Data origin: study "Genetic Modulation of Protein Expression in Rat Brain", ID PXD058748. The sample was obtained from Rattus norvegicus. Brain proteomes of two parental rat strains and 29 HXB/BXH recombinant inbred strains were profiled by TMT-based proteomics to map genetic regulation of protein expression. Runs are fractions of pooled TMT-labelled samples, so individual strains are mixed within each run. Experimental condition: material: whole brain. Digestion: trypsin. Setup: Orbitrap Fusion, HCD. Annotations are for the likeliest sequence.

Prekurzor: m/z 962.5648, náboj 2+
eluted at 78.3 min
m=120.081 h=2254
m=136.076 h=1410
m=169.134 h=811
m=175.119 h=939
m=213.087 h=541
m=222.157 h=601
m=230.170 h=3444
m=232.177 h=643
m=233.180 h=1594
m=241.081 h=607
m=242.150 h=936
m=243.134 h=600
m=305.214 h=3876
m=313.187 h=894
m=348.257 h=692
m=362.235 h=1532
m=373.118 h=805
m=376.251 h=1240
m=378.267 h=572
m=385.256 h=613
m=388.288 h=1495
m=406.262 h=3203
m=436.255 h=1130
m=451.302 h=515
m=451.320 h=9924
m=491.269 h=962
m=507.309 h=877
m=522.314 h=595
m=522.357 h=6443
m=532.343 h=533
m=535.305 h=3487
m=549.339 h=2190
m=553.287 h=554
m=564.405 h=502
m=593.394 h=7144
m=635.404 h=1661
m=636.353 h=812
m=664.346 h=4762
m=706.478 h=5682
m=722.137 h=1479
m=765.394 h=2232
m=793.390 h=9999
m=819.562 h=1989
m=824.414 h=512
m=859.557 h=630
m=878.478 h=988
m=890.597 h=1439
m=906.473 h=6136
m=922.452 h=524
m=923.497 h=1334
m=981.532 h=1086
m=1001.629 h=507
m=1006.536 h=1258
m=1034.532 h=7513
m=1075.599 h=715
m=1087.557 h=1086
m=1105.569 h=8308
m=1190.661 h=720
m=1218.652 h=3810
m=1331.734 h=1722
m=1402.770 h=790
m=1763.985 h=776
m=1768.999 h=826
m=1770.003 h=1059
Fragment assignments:
451.320	y1 +K(+304.21)
522.357	y2 +A
593.394	y3 +A
706.478	y4 +L
819.562	y5 +I
890.597	y6 +A
406.262	b1 +(+304.21)-T
535.305	b2 +E
664.346	b3 +E
793.390	b4 +E
906.473	b5 +L
1034.532	b6 +Q
1105.569	b7 +A
1218.652	b8 +I
1331.734	b9 +L
1402.770	b10 +A
1001.629	y7-NH3
1087.557	b7-H2O
378.267	a1
507.309	a2
636.353	a3
765.394	a4
878.478	a5
1006.536	a6
1190.661	a8
242.150	int LQ
243.134	int EL
313.187	int LQA
305.214	intact tag
Ranking:
1. (+304.21)-TEEELQAILAAK(+304.21) (confidence 99%)
Modifications: a TMTpro tag on the N-terminus and a TMTpro tag on K12
Formula: C73[13C]14H148N16[15N]4O27
Precursor error: -1.2 ppm
Backbone bonds with an ion: 11 of 11
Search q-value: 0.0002
Order taken from the database: none